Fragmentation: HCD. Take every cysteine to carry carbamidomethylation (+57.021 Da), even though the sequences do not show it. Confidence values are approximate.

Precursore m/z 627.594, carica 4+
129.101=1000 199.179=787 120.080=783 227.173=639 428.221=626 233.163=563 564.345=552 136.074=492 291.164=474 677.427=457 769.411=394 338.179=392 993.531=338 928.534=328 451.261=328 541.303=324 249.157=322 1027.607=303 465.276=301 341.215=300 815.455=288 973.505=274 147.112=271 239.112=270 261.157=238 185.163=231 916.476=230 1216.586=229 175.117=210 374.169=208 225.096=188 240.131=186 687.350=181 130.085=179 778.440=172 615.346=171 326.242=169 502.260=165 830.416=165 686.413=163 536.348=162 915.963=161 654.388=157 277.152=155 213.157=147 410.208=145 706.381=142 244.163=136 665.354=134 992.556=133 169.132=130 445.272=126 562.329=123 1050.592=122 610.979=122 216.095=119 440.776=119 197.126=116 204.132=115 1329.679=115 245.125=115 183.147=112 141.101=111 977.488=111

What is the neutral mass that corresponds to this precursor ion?
The m/z less the proton mass (1.00728), all multiplied by 4, is 2506.347 Da.

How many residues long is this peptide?
Peptide length = 22 residues.

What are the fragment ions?
147.112 y1, 204.132 y2, 291.164 y3, 428.221 y4, 541.303 y5, 654.388 y6, 769.411 y7, 916.476 y8, 973.505 y9, 1216.586 y11, 1329.679 y12, 915.963 y16(2+), 610.979 y16(3+), 227.173 b2, 465.276 b4, 564.345 b5, 677.427 b6, 1050.592 b9, 129.101 y1-H2O, 130.085 y1-NH3, 410.208 y4-H2O, 199.179 a2, 536.348 a5, 185.163 int VL-CO, 213.157 int VL, 225.096 int HS, 239.112 int TH, 245.125 int PF, 338.179 int THV, 374.169 int PFE, 451.261 int ITHV, 502.260 int PFEK, 615.346 int PFEKI, 120.080 imm(F)

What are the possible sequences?
LITHVLPFEKINEGFDLLHSGK 99%

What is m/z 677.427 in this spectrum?
That's b6 at m/z 677.427, in other words the first 6 residues (LITHVL), charge 1+.

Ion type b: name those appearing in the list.
b2, b4, b5, b6 and b9.

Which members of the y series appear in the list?
y1, y2, y3, y4, y5, y6, y7, y8, y9, y11, y12 and y16.